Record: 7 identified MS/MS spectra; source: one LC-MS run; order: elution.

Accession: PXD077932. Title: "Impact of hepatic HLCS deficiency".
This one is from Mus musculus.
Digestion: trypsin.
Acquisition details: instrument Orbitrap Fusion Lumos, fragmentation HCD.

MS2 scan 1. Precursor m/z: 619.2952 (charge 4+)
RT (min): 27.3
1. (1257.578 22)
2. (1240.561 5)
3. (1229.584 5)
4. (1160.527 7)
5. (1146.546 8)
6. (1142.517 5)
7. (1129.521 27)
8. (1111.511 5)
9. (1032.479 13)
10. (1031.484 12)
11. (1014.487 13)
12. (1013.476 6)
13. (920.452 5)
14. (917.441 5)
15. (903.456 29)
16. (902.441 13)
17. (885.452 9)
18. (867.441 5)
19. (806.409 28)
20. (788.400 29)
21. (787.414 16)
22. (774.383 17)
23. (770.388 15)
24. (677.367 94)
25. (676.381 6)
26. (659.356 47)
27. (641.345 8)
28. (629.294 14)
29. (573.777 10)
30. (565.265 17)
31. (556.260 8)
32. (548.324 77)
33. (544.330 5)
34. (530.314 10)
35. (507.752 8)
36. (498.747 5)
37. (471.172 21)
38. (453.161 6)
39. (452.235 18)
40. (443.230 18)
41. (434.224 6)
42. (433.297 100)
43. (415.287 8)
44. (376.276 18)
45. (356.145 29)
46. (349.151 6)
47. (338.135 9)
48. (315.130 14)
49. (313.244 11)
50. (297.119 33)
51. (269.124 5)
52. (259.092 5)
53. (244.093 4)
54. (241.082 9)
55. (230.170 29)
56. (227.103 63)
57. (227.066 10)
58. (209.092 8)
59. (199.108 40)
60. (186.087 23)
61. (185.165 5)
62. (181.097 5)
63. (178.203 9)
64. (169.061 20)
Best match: EGQPEEDGK(tmt)EDQPEEDGK(tmt) (prob. 0.90)
Elemental formula: C96[13C]8H162N24[15N]2O43; Calculated monoisotopic mass: 2473.1498 Da; Mass error: +0.8 ppm; Explained intensity: 80%; Cleavages seen: 8 of 17; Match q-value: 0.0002; Organism: Mus musculus; Precursor neutral mass: 2473.152 Da
Fragment matches: 433.297 [y2] | 677.367 [y4] | 548.324 [y3] | 227.103 [internal PE] | 659.356 [y4-H2O] | 199.108 [internal PE-CO] | 297.119 [b3-H2O] | 230.170 [whole tag] | 356.145 [internal PEE] | 788.400 [y5-H2O] | 903.456 [y6] | 806.409 [y5] | 1129.521 [y8-NH3] | 186.087 [internal GQ] | 1257.578 [y9-H2O] | 471.172 [internal PEED] | 169.061 [b2-H2O] | 376.276 [y1] | 443.230 [y6-H2O^2+] | 452.235 [y6^2+] | 565.265 [y8-NH3^2+] | 629.294 [y9-H2O^2+] | 315.130 [b3] | 1014.487 [y7-NH3] | 530.314 [y3-H2O] | 573.777 [y8^2+] | 338.135 [internal PEE-H2O] | 885.452 [y6-H2O] | 241.082 [internal EE-H2O] | 415.287 [y2-H2O] | 1146.546 [y8] | 209.092 [internal PE-H2O] | 507.752 [y7-NH3^2+] | 544.330 [internal GK(tmt)E] | 259.092 [internal EE] | 244.093 [internal DQ]

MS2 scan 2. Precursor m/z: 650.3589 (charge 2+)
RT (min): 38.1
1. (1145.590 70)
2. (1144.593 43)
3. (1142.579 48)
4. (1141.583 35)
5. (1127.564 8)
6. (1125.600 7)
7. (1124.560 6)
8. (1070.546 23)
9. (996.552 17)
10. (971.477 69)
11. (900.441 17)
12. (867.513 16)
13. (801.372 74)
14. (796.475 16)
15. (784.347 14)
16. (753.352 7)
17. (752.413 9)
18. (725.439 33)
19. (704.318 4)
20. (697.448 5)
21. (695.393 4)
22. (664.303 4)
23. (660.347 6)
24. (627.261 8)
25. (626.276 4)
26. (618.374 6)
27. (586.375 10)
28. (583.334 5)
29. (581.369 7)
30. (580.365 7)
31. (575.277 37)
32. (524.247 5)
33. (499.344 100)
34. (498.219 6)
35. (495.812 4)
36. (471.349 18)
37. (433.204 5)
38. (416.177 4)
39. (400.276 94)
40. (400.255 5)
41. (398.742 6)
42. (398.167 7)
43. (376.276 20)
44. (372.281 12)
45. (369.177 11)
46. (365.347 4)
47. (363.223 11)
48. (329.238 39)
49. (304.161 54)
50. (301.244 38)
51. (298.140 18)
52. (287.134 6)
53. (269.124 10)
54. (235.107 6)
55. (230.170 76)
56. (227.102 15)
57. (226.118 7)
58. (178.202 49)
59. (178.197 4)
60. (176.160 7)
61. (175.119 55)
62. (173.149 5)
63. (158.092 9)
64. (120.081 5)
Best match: (tmt)-VAVPEAAEER (prob. 0.99)
Elemental formula: C53[13C]4H95N14[15N]O19; Calculated monoisotopic mass: 1298.7033 Da; Mass error: -0.1 ppm; Explained intensity: 66%; Cleavages seen: 9 of 9; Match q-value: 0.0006; Organism: Mus musculus; Precursor neutral mass: 1298.703 Da
Fragment matches: 499.344 [b3] | 400.276 [b2] | 230.170 [whole tag] | 801.372 [y7] | 971.477 [y9] | 175.119 [y1] | 304.161 [y2] | 329.238 [b1] | 301.244 [a1] | 575.277 [y5] | 725.439 [b5] | 298.140 [internal PEA] | 471.349 [a3] | 996.552 [b8] | 900.441 [y8] | 796.475 [b6] | 867.513 [b7] | 227.102 [internal PE] | 784.347 [y7-NH3] | 372.281 [a2] | 369.177 [internal PEAA] | 158.092 [y1-NH3] | 627.261 [internal PEAAEE] | 1125.600 [b9] | 287.134 [y2-NH3] | 498.219 [internal PEAAE] | 697.448 [a5] | 433.204 [y3] | 704.318 [y6] | 416.177 [y3-NH3]

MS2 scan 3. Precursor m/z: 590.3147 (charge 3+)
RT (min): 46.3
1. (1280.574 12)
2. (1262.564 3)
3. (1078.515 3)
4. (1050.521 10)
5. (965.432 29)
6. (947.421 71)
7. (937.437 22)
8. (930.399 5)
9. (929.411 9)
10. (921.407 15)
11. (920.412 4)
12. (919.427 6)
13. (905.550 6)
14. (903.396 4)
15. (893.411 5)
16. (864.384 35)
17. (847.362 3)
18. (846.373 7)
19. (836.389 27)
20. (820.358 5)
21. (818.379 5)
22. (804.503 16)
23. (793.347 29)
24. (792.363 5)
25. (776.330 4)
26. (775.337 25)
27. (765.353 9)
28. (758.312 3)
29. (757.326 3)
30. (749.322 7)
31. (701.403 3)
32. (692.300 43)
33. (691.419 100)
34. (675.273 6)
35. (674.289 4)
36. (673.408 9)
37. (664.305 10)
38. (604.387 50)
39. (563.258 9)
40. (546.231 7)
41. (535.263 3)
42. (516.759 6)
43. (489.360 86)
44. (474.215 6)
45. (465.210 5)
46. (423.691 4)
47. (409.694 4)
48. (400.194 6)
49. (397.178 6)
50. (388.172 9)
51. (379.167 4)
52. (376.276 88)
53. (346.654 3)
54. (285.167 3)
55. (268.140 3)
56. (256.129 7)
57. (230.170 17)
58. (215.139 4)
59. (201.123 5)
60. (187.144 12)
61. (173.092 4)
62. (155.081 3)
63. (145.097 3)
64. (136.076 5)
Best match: QRDYETATLSDIK(tmt) (prob. 0.99)
Elemental formula: C73[13C]4H126N19[15N]O27; Calculated monoisotopic mass: 1767.9206 Da; Mass error: +1.0 ppm; Explained intensity: 88%; Cleavages seen: 11 of 12; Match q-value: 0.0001; Organism: Mus musculus; Precursor neutral mass: 1767.922 Da
Fragment matches: 691.419 [y4] | 376.276 [y1] | 489.360 [y2] | 947.421 [b8-H2O] | 604.387 [y3] | 692.300 [b5] | 864.384 [b7] | 793.347 [b6] | 965.432 [b8] | 836.389 [a7] | 775.337 [b6-H2O] | 937.437 [a8] | 230.170 [whole tag] | 804.503 [y5] | 187.144 [internal TL-CO] | 1280.574 [b11] | 1050.521 [a9] | 664.305 [a5] | 388.172 [b6-H2O^2+] | 765.353 [a6] | 563.258 [b4] | 673.408 [y4-H2O] | 546.231 [b4-NH3] | 846.373 [b7-H2O] | 905.550 [y6] | 400.194 [b3] | 675.273 [b5-NH3] | 397.178 [b6^2+] | 474.215 [b8-H2O^2+] | 201.123 [internal LS] | 136.076 [Imm-Y] | 423.691 [b7-H2O^2+] | 215.139 [internal TL] | 173.092 [internal TA] | 674.289 [b5-H2O] | 535.263 [a4] | 268.140 [b2-NH3] | 1078.515 [b9] | 847.362 [b7-NH3] | 145.097 [internal TA-CO] | 285.167 [b2] | 155.081 [internal TA-H2O] | 346.654 [b5^2+] | 1262.564 [b11-H2O]

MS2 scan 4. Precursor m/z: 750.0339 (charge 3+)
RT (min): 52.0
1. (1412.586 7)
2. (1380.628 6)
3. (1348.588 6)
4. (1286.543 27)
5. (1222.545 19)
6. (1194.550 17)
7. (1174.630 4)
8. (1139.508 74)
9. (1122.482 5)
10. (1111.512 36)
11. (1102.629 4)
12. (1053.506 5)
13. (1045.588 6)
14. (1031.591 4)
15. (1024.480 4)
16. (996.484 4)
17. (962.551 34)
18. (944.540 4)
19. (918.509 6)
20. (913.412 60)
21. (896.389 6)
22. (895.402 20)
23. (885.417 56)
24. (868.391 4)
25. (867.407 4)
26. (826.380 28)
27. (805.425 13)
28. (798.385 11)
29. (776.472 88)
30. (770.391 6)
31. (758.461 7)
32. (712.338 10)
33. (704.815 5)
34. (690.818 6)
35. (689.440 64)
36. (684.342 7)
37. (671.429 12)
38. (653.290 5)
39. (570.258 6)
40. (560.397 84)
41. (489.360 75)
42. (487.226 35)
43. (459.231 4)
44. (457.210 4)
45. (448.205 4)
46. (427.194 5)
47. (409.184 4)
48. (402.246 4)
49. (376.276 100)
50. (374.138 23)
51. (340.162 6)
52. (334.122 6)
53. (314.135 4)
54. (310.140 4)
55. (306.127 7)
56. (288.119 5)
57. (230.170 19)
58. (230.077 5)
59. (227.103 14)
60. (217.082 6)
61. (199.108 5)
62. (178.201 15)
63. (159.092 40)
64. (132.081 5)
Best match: DNTRPGANSPEM(ox)WSEAIK(tmt) (prob. 0.99)
Elemental formula: C92[13C]4H151N26[15N]O33S; Calculated monoisotopic mass: 2247.0793 Da; Mass error: +0.3 ppm; Explained intensity: 88%; Cleavages seen: 12 of 17; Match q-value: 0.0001; Organism: Mus musculus; Precursor neutral mass: 2247.080 Da
Fragment matches: 376.276 [y1] | 776.472 [y5] | 560.397 [y3] | 489.360 [y2] | 1139.508 [b11] | 689.440 [y4] | 913.412 [b9] | 885.417 [a9] | 159.092 [Imm-W] | 1111.512 [a11] | 487.226 [b4] | 962.551 [y6] | 826.380 [b8] | 1286.543 [b12] | 374.138 [internal PEM(ox)] | 895.402 [b9-H2O] | 1222.545 [b12-CH4SO] | 230.170 [whole tag] | 227.103 [internal PE] | 671.429 [y4-H2O] | 798.385 [a8] | 712.338 [b7] | 306.127 [internal M(ox)W-CO] | 684.342 [a7] | 758.461 [y5-H2O] | 1045.588 [y7-CH4SO] | 217.082 [internal SE] | 340.162 [internal PGAN] | 334.122 [internal M(ox)W] | 896.389 [b9-NH3] | 570.258 [b11^2+] | 1122.482 [b11-NH3] | 427.194 [internal PGANS] | 230.077 [b2] | 288.119 [internal SEA] | 199.108 [internal PE-CO] | 1174.630 [y8-CH4SO] | 448.205 [b9-H2O^2+] | 944.540 [y6-H2O] | 459.231 [a4] | 457.210 [b9^2+] | 314.135 [internal SPE]

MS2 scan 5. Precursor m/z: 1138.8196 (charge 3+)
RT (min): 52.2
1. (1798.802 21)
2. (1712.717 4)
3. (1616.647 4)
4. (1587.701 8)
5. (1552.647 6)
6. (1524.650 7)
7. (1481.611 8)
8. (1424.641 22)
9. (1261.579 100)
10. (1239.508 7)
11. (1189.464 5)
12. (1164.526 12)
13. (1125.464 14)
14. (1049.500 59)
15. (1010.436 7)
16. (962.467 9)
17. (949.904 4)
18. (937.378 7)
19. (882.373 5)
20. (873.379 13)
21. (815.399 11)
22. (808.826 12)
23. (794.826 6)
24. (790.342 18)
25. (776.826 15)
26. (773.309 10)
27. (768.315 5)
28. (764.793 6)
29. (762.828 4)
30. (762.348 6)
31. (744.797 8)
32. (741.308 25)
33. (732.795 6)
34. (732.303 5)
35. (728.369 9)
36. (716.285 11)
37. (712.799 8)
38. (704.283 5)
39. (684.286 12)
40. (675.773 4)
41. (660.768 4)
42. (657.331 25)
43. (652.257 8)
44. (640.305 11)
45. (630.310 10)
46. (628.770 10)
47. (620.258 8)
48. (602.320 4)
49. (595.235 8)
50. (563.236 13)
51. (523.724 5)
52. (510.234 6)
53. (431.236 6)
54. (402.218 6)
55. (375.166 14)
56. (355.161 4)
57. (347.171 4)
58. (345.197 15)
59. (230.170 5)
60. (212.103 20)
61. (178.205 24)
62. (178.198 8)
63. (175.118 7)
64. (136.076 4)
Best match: (tmt)-DGPMC(cam)M(ox)HDNQGGAPNYYPN(deam)SFSAPEQQR (prob. 0.99)
Elemental formula: C140[13C]4H209N40[15N]O50S3; Calculated monoisotopic mass: 3413.4339 Da; Mass error: +0.9 ppm; Explained intensity: 73%; Cleavages seen: 22 of 27; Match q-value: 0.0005; Organism: Mus musculus; Precursor neutral mass: 3413.437 Da
Fragment matches: 1261.579 [y11] | 1049.500 [y9] | 657.331 [y5] | 1424.641 [y12] | 1798.802 [y15] | 212.103 [internal PN] | 790.342 [b5] | 345.197 [b1] | 375.166 [internal PNY] | 1125.464 [b8-CH4SO] | 873.379 [b6-CH4SO] | 808.826 [b13^2+] | 1164.526 [y10] | 716.285 [b10^2+] | 640.305 [y5-NH3] | 815.399 [y7] | 773.309 [b12^2+] | 630.310 [b4] | 962.467 [y8] | 728.369 [y6] | 1587.701 [y13] | 744.797 [b11^2+] | 595.235 [b8^2+] | 1481.611 [b12-CH4SO] | 652.257 [b9^2+] | 937.378 [b6] | 1239.508 [b9-CH4SO] | 175.118 [y1] | 1010.436 [b7-CH4SO] | 762.348 [a5] | 431.236 [y3] | 764.793 [b12-NH3^2+] | 1552.647 [b13-CH4SO] | 402.218 [b2] | 1189.464 [b8] | 230.170 [whole tag] | 1616.647 [b13] | 602.320 [a4] | 355.161 [internal PEQ] | 136.076 [Imm-Y]

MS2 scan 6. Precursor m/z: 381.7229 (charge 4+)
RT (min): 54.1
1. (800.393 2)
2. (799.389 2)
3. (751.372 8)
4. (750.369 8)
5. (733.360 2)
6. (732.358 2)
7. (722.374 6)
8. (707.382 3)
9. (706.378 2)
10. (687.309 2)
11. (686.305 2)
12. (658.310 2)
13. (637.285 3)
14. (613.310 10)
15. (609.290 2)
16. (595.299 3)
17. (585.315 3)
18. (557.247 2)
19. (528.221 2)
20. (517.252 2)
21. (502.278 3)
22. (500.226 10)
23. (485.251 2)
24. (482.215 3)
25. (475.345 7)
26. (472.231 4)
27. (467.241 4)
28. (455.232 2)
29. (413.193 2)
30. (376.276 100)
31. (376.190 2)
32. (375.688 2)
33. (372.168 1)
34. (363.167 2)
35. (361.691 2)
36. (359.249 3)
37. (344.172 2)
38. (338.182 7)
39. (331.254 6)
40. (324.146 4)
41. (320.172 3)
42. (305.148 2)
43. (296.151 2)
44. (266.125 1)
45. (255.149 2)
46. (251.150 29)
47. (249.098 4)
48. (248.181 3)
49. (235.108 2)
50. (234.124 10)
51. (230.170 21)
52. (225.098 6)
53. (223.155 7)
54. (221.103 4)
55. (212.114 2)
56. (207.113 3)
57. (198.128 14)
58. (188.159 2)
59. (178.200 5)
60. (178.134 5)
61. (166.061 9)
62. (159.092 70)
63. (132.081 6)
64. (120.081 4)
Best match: LHSFQHWLVK(tmt) (prob. 0.99)
Elemental formula: C71[13C]4H111N18[15N]O15; Calculated monoisotopic mass: 1522.8612 Da; Mass error: +0.9 ppm; Explained intensity: 74%; Cleavages seen: 7 of 9; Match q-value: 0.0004; Precursor neutral mass: 1522.862 Da
Fragment matches: 376.276 [y1] | 159.092 [Imm-W] | 251.150 [b2] | 230.170 [whole tag] | 500.226 [internal HSFQ] | 234.124 [b4-H2O^2+] | 613.310 [b5] | 750.369 [b6] | 223.155 [a2] | 475.345 [y2] | 338.182 [b3] | 722.374 [a6] | 225.098 [internal HS] | 467.241 [b4-H2O] | 324.146 [internal HW] | 120.081 [Imm-F] | 207.113 [internal SF-CO] | 595.299 [b5-H2O] | 585.315 [a5] | 320.172 [b3-H2O] | 359.249 [y1-NH3] | 296.151 [internal HW-CO] | 732.358 [b6-H2O] | 413.193 [internal FQH] | 375.688 [b6^2+] | 235.108 [internal SF] | 363.167 [internal SFQ] | 485.251 [b4] | 372.168 [internal HSF] | 266.125 [internal QH]

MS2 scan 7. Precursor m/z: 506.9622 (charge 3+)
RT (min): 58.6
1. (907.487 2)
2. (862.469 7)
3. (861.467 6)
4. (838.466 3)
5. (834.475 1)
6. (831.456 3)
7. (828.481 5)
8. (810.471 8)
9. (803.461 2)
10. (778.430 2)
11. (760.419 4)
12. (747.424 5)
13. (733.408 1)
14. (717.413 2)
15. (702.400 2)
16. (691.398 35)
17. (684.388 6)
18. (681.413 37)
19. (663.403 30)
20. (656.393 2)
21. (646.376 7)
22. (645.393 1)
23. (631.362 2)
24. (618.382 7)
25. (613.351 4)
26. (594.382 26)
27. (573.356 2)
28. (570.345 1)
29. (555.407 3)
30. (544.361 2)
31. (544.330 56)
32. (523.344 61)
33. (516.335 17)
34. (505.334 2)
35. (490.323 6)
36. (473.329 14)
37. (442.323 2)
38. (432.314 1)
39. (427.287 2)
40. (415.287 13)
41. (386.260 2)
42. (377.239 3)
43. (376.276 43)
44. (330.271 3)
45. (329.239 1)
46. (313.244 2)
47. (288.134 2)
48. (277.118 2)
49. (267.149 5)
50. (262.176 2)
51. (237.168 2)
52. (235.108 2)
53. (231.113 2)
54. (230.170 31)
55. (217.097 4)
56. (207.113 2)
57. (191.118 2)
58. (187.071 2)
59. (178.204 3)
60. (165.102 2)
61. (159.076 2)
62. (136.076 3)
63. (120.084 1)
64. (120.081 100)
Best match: K(tmt)GEFFSAFK(tmt) (prob. 0.95)
Elemental formula: C68[13C]8H113N13[15N]2O17; Calculated monoisotopic mass: 1517.8648 Da; Mass error: -0.0 ppm; Explained intensity: 79%; Cleavages seen: 7 of 8; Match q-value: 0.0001; Organism: Mus musculus; Precursor neutral mass: 1517.865 Da
Fragment matches: 120.081 [Imm-F] | 523.344 [y2] | 544.330 [b3] | 376.276 [y1] | 681.413 [y4] | 691.398 [b4] | 230.170 [whole tag] | 663.403 [y4-H2O] | 594.382 [y3] | 516.335 [a3] | 415.287 [b2] | 810.471 [y5-H2O] | 828.481 [y5] | 217.097 [internal FS-H2O] | 330.271 [a1] | 838.466 [b5] | 207.113 [internal FS-CO] | 907.487 [b6-H2O] | 159.076 [internal SA] | 187.071 [internal GE] | 505.334 [y2-H2O] | 235.108 [internal FS] | 262.176 [y2^2+] | 277.118 [internal EF]